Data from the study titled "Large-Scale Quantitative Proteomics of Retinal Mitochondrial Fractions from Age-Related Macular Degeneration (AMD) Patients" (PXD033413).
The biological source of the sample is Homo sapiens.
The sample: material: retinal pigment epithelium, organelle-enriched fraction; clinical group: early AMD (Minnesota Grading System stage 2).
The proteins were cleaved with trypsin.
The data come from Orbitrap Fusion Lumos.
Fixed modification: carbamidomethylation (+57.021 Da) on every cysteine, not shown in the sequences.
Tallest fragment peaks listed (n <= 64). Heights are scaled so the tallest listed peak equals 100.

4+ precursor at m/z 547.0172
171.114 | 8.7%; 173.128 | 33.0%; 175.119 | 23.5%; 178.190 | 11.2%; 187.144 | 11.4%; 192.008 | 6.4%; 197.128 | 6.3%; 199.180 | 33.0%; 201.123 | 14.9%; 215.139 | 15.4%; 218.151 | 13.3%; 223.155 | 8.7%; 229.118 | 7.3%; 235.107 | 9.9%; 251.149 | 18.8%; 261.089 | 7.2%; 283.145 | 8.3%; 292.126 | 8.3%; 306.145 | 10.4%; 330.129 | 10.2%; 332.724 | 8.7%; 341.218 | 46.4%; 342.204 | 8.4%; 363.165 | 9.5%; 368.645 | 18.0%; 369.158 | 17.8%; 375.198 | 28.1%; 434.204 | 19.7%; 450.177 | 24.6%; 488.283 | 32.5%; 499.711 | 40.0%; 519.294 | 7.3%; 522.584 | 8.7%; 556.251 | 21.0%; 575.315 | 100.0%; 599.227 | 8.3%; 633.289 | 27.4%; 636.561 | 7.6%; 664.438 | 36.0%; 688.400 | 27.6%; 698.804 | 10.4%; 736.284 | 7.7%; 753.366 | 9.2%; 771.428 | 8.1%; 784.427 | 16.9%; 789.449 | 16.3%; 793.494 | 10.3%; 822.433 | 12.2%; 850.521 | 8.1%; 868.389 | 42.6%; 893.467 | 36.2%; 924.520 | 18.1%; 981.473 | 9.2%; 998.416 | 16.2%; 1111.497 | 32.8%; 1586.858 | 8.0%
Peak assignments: 175.119 = y1, 375.198 = y3, 488.283 = y4, 575.315 = y5, 688.400 = y6, 789.449 = y7, 599.227 = b6, 736.284 = b7, 368.645 = b7^2, 450.177 = b8^2, 998.416 = b9, 499.711 = b9^2, 1111.497 = b10, 556.251 = b10^2, 633.289 = b12^2, 698.804 = b13^2, 771.428 = y7-H2O, 173.128 = int(LS-CO), 187.144 = int(TL-CO), 197.128 = int(TL-H2O), 201.123 = int(LS), 215.139 = int(TL)
Hits: {"HMGASDHYVLPGMTLSLAER": "99%"}
Mods: none | Theoretical neutral mass: 2184.0456 Da | Error: -2.7 ppm | Share of listed intensity explained: 51% | Bonds covered: 12 of 19 | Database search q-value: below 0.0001 | From protein: N-acetylaspartate synthetase (NAT8L, Q8N9F0) | Location: 266-285 | Stretches of unproven order: H1-D6, P11-G12, A18-E19